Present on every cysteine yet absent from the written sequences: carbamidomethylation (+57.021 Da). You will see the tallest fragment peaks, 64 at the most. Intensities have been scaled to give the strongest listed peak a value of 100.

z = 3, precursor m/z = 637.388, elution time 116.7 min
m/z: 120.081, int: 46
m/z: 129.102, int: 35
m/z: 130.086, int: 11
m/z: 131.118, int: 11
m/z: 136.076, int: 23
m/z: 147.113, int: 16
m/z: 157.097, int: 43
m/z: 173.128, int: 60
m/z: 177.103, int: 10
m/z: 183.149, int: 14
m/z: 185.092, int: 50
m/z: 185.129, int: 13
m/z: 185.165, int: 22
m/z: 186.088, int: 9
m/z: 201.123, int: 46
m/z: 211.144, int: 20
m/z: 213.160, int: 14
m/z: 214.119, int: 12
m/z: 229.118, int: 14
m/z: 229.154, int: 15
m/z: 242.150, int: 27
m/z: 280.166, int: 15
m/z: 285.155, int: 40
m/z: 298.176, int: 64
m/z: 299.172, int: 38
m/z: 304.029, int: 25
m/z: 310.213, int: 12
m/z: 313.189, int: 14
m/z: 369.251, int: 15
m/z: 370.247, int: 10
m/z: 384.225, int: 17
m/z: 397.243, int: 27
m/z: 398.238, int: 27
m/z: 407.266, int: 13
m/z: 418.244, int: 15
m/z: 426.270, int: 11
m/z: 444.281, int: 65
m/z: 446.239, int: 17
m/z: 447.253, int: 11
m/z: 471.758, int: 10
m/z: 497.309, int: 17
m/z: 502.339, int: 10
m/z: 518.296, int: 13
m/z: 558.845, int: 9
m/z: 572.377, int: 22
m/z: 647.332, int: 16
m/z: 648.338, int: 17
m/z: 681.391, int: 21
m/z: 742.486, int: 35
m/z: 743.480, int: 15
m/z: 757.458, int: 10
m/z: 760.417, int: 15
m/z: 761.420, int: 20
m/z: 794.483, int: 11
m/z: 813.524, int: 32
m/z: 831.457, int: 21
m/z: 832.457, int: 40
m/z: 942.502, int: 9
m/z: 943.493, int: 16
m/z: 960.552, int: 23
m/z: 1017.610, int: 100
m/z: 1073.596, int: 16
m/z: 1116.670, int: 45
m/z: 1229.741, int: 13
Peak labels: 147.113 y1; 444.281 y4; 572.377 y5; 742.486 y7; 813.524 y8; 407.266 y8++; 1017.610 y10; 1116.670 y11; 558.845 y11++; 1229.741 y12; 757.458 y15++; 185.092 b2; 298.176 b3; 397.243 b4; 681.391 b7; 794.483 b8; 129.102 y1-H2O; 130.086 y1-NH3; 426.270 y4-H2O; 280.166 b3-H2O; 157.097 a2; 369.251 a4; 173.128 internal SL-CO; 183.149 internal PL-CO; 185.129 internal AL; 185.165 internal LV-CO; 186.088 internal NA; 201.123 internal SL; 211.144 internal PL; 213.160 internal LV; 214.119 internal VN; 242.150 internal AGL; 285.155 internal VNA; 299.172 internal NAL; 310.213 internal PLV; 313.189 internal VVN; 370.247 internal AGLK; 384.225 internal VVNA; 398.238 internal VNAL; 120.081 imm F
Top hit: SPLVVNALVGFAGLKPSLK (high, 99%)
Modified residues: none
Chemical formula: C90H152N22O23
Calculated mass: 1909.1401 Da
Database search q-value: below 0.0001

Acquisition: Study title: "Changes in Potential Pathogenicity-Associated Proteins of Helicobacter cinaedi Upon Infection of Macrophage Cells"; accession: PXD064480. Sample organism: Helicobacter cinaedi CCUG 18818 = ATCC BAA-847. Experimental condition: strain: ATCC BAA-847. The proteins underwent trypsin digestion. Data were collected on Q Exactive HF.